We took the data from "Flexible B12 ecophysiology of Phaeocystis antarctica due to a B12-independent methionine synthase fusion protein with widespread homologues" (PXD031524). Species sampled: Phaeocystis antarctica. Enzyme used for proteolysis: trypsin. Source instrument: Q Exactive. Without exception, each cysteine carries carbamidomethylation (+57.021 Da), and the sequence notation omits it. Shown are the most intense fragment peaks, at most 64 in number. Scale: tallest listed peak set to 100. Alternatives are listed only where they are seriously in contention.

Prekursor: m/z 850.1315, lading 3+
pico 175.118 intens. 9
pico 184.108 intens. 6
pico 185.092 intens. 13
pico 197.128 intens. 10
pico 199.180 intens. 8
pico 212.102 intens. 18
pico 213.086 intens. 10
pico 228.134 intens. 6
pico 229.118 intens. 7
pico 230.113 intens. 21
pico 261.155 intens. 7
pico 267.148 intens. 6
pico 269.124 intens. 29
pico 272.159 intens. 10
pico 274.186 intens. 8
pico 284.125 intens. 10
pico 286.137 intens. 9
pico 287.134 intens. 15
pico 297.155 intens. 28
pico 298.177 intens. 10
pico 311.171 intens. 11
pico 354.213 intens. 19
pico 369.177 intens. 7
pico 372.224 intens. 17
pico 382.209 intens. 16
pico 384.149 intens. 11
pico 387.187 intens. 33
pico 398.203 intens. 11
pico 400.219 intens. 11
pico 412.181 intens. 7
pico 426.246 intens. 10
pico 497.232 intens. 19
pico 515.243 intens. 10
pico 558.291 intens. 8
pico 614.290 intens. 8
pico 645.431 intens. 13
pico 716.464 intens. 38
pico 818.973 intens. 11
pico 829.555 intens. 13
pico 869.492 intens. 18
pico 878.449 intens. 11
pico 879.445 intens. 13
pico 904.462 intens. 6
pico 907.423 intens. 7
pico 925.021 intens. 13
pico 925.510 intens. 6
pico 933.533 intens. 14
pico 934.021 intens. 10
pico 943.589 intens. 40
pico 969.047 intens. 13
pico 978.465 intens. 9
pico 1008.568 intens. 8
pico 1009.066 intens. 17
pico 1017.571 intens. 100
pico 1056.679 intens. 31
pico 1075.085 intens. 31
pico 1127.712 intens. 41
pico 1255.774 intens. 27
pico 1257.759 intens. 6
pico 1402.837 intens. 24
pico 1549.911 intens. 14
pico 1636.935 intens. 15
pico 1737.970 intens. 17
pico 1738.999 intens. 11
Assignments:
261.155 → y_2 +NK
645.431 → y_5 +TK(+42.05)I
716.464 → y_6 +A
829.555 → y_7 +I
943.589 → y_8 +N
1056.679 → y_9 +L
1127.712 → y_10 +A
1255.774 → y_11 +Q
1402.837 → y_12 +F
1549.911 → y_13 +F
1636.935 → y_14 +S
818.973 → y_14++
1737.970 → y_15 +T
869.492 → y_15++
933.533 → y_16++ +Q
969.047 → y_17++ +A
1017.571 → y_18++ +P
1075.085 → y_19++ +D
230.113 → b_3 +GAT
287.134 → b_4 +G
400.219 → b_5 +L
515.243 → b_6 +D
925.021 → y_16-NH3++
1008.568 → y_18-H2O++
1009.066 → y_18-NH3++
212.102 → b_3-H2O
269.124 → b_4-H2O
382.209 → b_5-H2O
497.232 → b_6-H2O
372.224 → a_5
185.092 → DP-CO internal
213.086 → DP internal
228.134 → LN internal
229.118 → LD internal
272.159 → TGL internal
284.125 → DPA internal
286.137 → GLD internal
297.155 → PAQ internal
387.187 → TGLD internal
398.203 → PAQT internal
412.181 → DPAQ internal
Suggested sequence: GATGLDPAQTSFFQALNIATK(+42.05)INK (confidence 0.85) or something else (confidence 0.15)
Precursor error: +1.2 ppm
Intensity explained: 79%
Measured neutral mass: 2547.373 Da